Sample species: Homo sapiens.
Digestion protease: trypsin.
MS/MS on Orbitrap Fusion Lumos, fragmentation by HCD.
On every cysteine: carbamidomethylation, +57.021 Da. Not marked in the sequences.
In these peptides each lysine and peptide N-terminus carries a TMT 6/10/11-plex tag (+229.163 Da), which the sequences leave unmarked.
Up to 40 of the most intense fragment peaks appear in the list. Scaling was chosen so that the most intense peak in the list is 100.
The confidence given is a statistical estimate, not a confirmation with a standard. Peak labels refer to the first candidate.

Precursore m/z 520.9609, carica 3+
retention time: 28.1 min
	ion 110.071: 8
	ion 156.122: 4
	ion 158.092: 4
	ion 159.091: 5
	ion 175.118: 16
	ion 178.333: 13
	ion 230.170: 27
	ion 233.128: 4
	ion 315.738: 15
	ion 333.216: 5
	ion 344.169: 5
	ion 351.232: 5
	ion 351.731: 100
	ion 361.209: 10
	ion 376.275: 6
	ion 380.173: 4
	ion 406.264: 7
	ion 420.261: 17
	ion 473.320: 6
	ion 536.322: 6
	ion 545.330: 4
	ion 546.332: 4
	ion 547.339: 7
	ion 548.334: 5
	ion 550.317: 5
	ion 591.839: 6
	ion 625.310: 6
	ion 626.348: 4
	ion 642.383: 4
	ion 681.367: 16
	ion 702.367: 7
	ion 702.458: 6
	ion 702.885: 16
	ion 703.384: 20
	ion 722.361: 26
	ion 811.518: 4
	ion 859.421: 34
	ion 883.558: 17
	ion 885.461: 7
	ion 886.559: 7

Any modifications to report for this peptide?
No.

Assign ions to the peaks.
immonium H 110.071
y1-NH3 158.092
immonium W 159.091
y1 175.118
intact tag 230.170
y2-NH3 344.169
b2++ 351.731
b3++ 420.261
b5++ 550.317
b6-H2O++ 591.839
y4 625.310
b2 702.458
y5 722.361
a3 811.518
y6 859.421

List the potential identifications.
{"KDHPYTWR": "near certain"}

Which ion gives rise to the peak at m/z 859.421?
m/z 859.421 is due to y6, that is, the last 6 residues (HPYTWR), charge 1+.

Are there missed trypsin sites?
The count is 1, after K1.